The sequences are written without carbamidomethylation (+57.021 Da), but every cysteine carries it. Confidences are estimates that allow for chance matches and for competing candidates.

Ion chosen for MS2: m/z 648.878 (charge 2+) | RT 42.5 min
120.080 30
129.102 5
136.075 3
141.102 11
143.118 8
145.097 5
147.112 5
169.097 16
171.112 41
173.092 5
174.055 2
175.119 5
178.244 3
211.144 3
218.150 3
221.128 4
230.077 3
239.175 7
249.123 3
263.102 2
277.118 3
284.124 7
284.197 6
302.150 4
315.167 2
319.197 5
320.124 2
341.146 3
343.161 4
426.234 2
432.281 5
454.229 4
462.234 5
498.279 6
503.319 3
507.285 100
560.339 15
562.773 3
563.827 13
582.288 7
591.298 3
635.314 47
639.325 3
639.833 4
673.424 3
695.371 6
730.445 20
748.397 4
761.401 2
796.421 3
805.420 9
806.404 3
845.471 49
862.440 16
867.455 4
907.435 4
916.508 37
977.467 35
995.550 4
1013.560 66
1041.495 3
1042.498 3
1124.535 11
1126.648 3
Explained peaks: y11(2+) = 507.285, y11 = 1013.560, y9 = 845.471, b2 = 171.112, y10 = 916.508, y8 = 730.445, int. PA = 169.097, y6 = 560.339, y12(2+) = 563.827, int. PA-CO = 141.102, a2 = 143.118, int. PAD = 284.124, y11-H2O(2+) = 498.279, b3 = 284.197, int. TA-CO = 145.097, y3 = 319.197, y1-H2O = 129.102, y1 = 147.112, int. TA = 173.092, y4 = 432.281, int. PADGI = 454.229, y11-H2O = 995.550, int. DGIG = 343.161, int. PADG = 341.146, y7 = 673.424, int. LP = 211.144, y5 = 503.319, y12 = 1126.648, y2 = 218.150
Rank 1: VALPADGIGAITAK
Estimated confidence: high, 99%
Backbone bonds with an ion: 12 of 13 | Observed mass: 1295.741 Da | Order not fixed by the main ion series: V1-A2

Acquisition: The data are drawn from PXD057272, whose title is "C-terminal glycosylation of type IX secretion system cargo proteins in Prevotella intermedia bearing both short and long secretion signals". The sample was prepared from Prevotella intermedia ATCC 25611 = DSM 20706. Sample details: strain: ATCC 25611; medium: brain-heart infusion and tryptic soy broth with hemin, vitamin K and cysteine; time: 24 h growth. The proteins underwent trypsin digestion. Measured on Orbitrap Fusion Lumos (HCD).